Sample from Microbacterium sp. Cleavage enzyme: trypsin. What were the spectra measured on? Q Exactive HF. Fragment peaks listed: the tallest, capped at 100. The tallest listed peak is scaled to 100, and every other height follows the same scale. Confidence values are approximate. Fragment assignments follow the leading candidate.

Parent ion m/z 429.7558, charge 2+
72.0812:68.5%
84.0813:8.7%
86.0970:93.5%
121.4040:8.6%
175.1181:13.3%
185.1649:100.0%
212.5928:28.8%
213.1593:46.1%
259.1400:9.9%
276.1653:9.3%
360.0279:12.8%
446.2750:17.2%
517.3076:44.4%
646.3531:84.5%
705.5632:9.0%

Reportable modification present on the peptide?
No modification to report.

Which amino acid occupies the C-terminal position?
Arginine, R.

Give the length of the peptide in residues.
Peptide length = 8 residues.

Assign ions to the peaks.
175.1181 y1 +R | 276.1653 y2 +T | 446.2750 y4 +GI | 517.3076 y5 +A | 646.3531 y6 +E | 213.1593 b2 +VL | 259.1400 y2-NH3 | 185.1649 a2 | 72.0812 imm(V) | 86.0970 imm(L/I)

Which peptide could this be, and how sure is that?
VLEAGITR (0.99)

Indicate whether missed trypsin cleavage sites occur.
Missed cleavages: none.